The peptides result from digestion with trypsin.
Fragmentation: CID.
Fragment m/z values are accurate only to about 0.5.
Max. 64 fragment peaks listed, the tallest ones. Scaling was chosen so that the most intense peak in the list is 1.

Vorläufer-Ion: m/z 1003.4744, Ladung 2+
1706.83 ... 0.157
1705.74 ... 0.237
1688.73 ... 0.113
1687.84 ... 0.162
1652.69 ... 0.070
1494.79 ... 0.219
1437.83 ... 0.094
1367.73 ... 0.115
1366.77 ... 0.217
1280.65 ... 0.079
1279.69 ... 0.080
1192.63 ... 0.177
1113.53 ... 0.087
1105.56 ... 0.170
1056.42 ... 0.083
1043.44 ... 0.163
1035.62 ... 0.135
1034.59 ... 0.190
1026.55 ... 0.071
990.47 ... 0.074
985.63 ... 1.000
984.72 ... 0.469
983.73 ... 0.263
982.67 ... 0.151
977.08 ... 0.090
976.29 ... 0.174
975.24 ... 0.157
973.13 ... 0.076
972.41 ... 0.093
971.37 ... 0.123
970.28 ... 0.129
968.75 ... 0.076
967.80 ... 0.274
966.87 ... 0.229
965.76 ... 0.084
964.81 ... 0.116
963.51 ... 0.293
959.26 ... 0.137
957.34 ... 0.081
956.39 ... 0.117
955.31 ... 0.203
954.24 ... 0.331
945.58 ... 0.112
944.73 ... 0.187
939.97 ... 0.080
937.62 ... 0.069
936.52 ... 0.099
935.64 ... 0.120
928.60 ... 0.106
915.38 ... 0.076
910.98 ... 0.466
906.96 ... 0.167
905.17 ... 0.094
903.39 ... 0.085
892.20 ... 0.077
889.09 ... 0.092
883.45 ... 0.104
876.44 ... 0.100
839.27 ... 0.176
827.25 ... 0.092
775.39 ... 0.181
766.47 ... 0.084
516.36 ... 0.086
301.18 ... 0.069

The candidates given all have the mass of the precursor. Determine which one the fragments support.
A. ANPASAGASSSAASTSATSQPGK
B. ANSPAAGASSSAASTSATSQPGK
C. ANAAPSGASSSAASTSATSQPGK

Best fit: A
b and y ions matched in the spectrum: 19 for A, 17 for B and 17 for C.

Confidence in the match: 99%
Explained peaks:
y21++ 910.98
y10 963.51
b20 1705.74
y17 1494.79
y15 1366.77
y11 1034.59
y8 775.39
y13 1192.63
y12 1105.56
b13 1043.44
b20-H2O 1687.84
y11 isotope 1035.62
y15 isotope 1367.73
b11-H2O 883.45
y9 876.44
y16 1437.83
b14-NH3 1113.53
y5 516.36
y14 1279.69
y14 isotope 1280.65
b13-NH3 1026.55
y19 1652.69
y3 301.18